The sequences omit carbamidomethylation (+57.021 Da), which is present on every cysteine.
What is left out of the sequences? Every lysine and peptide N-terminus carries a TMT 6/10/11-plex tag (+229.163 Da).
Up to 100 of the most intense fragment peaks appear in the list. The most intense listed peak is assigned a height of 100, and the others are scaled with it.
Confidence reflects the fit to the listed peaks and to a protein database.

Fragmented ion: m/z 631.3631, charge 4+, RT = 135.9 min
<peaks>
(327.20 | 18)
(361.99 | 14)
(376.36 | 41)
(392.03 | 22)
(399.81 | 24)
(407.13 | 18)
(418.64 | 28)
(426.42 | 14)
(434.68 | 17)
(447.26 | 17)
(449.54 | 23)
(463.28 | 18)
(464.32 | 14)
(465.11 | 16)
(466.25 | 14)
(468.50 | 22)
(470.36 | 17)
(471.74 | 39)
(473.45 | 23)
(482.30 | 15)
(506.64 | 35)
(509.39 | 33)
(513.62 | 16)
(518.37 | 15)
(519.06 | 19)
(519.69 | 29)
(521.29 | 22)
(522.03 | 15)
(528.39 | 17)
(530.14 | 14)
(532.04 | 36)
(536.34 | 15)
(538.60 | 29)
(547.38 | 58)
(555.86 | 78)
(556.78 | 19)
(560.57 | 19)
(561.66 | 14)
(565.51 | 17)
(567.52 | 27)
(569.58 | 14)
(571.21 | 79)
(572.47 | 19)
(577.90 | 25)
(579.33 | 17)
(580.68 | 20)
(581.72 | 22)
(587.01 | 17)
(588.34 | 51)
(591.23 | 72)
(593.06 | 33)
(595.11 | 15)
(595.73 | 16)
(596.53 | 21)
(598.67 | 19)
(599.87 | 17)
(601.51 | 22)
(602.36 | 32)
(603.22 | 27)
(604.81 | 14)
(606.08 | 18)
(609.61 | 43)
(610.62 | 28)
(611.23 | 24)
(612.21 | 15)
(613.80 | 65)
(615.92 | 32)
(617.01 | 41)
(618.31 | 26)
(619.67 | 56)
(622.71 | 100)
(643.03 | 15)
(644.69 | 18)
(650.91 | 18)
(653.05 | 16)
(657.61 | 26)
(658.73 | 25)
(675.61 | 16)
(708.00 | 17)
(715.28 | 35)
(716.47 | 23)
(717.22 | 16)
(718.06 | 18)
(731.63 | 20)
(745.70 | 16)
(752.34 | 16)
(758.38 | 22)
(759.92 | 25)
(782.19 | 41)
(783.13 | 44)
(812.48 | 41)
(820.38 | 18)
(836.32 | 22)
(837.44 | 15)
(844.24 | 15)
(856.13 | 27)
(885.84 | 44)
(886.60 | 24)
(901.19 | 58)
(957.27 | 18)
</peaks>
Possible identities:
#1 NHQLNVVIHQLNAPLWQIR, probability 98%
Chemical formula: C112[13C]4H185N34[15N]O28
Error: +0.0 ppm
From protein: OTU domain-containing protein 3 (OTUD3, Q5T2D3)
Organism: Homo sapiens
Neutral mass: 2521.423 Da
Order not shown by the fragments: N1-L4, V6-H9, L11-A13, W16-R19
Fragment matches: 602.36: y4, 715.28: y5, 812.48: y6, 555.86: y9^2, 619.67: y10^2, 844.24: y14^2, 901.19: y15^2, 836.32: b5, 643.03: b9^2, 471.74: b10^3, 856.13: b13^2, 571.21: b13^3, 837.44: b5 isotope

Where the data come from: The sample analysed here came from Homo sapiens. The digest was prepared with trypsin. The spectra come from Orbitrap Fusion, and fragmentation was by CID. Fragment m/z values are accurate only to about 0.5.